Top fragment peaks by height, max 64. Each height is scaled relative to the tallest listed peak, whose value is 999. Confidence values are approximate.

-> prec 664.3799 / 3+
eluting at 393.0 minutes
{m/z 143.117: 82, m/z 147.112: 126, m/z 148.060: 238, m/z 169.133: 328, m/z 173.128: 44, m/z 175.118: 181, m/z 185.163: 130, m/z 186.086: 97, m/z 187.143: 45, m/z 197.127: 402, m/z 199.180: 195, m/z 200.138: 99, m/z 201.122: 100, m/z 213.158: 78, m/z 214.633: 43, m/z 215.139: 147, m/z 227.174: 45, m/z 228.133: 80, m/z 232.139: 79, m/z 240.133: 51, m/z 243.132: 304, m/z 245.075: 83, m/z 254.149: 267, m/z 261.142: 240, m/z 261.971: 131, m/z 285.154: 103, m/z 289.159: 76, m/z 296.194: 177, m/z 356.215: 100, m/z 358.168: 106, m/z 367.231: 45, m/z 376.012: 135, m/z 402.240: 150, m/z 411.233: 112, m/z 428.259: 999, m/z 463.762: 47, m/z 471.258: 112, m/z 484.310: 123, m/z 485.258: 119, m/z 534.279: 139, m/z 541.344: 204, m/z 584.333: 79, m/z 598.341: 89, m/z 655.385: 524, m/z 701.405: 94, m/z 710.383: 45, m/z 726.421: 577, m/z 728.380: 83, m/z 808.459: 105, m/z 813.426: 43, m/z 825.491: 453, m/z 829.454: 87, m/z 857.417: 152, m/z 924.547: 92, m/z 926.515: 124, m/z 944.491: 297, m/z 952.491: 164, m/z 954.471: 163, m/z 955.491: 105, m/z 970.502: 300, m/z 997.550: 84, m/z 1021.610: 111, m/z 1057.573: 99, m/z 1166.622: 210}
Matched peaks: 428.26 y4; 726.42 y7; 655.39 y6; 825.49 y8; 197.13 int PV; 169.13 int PV-CO; 243.13 int LE; 970.50 b8; 254.15 int PVG; 1166.62 b10; 541.34 y5; 175.12 y1; 296.19 int PVV; 952.49 b8-H2O; 857.42 b7; 215.14 int LE-CO; 534.28 b9(2+); 484.31 int LEKL; 411.23 y4-NH3; 1021.61 y10; 808.46 y8-NH3; 285.15 int VAN; 356.22 int LEI; 200.14 int NL-CO; 186.09 int AN; 924.55 y9; 245.08 b2; 728.38 b6; 228.13 int NL; 232.14 y2; 367.23 int PVVA; 214.63 y4(2+)
Best match: EDLEKLEIPVVANLPVGR (secure, 99%)
Modifications: none
Formula: C89H151N23O28
Calculated mass: 1990.1099 Da
Precursor mass error: +4.0 ppm
Bond coverage: 12 of 17
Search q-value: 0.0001
Observed mass: 1990.118 Da
Residues the ladder does not order: E1-D2, L3-L6, P15-V16

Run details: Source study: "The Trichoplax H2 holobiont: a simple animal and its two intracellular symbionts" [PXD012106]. Derived from Trichoplax sp. H2. Sample details: material: whole animals. Peptides were produced with trypsin as the protease. The fragmentation method was HCD, and the measurements were made on Q Exactive.